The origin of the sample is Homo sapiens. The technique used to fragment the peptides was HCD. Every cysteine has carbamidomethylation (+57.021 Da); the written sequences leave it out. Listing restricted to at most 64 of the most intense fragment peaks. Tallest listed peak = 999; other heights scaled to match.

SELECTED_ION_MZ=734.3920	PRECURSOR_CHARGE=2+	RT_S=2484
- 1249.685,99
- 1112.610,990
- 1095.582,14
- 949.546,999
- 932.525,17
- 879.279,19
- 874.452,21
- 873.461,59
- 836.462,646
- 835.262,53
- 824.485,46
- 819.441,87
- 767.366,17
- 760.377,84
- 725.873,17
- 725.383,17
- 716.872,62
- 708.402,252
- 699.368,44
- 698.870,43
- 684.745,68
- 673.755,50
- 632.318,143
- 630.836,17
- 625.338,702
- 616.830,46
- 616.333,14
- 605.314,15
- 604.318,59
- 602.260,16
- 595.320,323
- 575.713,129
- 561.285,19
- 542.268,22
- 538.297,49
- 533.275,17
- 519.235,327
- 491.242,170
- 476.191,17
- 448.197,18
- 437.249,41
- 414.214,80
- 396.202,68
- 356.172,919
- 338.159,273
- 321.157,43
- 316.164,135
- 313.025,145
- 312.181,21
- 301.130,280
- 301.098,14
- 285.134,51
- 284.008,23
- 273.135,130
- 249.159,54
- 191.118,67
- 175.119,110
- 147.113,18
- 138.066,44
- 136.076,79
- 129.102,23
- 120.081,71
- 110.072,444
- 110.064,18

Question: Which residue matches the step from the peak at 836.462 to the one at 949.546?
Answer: Spacing 113.084 -> leucine or isoleucine (L/I), residue mass 113.084.

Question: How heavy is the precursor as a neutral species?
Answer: 1466.769 Da, obtained as 2 × (m/z − 1.00728).

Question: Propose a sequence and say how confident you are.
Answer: AFHYIQLGTVYR [confident]

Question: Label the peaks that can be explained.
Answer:
110.07: immonium H
120.08: immonium F
136.08: immonium Y
175.12: y1
191.12: a2
273.14: int(HY-CO)
285.13: int(FH)
301.13: int(HY)
321.16: y2-NH3
338.16: b3-H2O
356.17: b3
414.21: int(HYI)
437.25: y3
448.20: int(FHY)
491.24: a4
519.24: b4
538.30: y4
542.27: int(HYIQ)
561.29: int(FHYI)
595.32: y5
616.33: y10-H2O^2+
616.83: y10-NH3^2+
625.34: y10^2+
632.32: b5
698.87: y11^2+
699.37: y11^2+ M+1
708.40: y6
725.38: p-H2O^2+
725.87: p-NH3^2+
760.38: b6
819.44: y7-NH3
836.46: y7
873.46: b7
932.53: y8-NH3
949.55: y8
1095.58: y9-NH3
1112.61: y9